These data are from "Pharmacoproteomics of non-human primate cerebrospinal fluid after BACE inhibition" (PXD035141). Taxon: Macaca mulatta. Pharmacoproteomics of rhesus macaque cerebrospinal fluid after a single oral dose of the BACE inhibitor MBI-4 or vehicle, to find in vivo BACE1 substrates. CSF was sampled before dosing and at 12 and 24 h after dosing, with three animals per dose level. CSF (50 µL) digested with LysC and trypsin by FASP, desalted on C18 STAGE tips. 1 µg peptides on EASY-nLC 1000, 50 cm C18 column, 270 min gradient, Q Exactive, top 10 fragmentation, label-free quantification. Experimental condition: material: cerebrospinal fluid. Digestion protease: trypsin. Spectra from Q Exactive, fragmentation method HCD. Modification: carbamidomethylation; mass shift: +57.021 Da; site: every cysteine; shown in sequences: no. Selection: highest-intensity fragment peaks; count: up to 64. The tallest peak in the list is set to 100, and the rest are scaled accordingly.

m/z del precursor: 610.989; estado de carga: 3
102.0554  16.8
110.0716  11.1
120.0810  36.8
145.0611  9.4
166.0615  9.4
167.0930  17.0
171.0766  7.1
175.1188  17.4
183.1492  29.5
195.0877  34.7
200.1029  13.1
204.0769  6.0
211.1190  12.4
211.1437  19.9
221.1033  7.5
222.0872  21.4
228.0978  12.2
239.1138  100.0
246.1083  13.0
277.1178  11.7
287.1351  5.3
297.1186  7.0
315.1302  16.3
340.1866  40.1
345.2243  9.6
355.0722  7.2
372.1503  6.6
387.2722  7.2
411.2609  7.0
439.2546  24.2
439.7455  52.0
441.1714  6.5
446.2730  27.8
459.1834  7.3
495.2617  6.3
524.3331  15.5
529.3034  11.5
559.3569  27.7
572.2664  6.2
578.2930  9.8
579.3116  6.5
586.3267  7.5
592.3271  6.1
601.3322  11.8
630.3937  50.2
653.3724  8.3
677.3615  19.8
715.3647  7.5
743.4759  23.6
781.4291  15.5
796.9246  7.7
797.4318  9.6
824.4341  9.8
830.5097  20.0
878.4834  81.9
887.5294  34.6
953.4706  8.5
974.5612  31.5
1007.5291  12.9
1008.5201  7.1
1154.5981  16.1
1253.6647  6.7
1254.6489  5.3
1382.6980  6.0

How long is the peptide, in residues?
Length: 16 residues.

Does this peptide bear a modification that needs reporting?
No reportable modification.

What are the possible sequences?
1. THPIEVFEPGAEHIVR 99%

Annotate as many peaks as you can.
E immonium = 102.0554, H immonium = 110.0716, F immonium = 120.0810, y1 = 175.1188, int. PI-CO = 183.1492, a2 = 211.1190, int. PI = 211.1437, b2-H2O = 221.1033, b2 = 239.1138, int. FE = 277.1178, int. PIE = 340.1866, y3 = 387.2722, int. PIEV = 439.2546, y8²⁺ = 439.7455, y9-H2O²⁺ = 495.2617, y4 = 524.3331, b5 = 578.2930, int. PIEVF = 586.3267, y5 = 653.3724, b6 = 677.3615, int. PIEVFE = 715.3647, y7 = 781.4291, y14²⁺ = 796.9246, y14²⁺ M+1 = 797.4318, b7 = 824.4341, y8 = 878.4834, b8 = 953.4706, y9 = 1007.5291, y10 = 1154.5981, y11 = 1253.6647, y12 = 1382.6980

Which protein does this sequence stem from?
Neural cell adhesion molecule L1-like protein (EGK_11478, G7MKV5), residues 1048 to 1063; the same sequence is also encoded elsewhere (other genes: 1).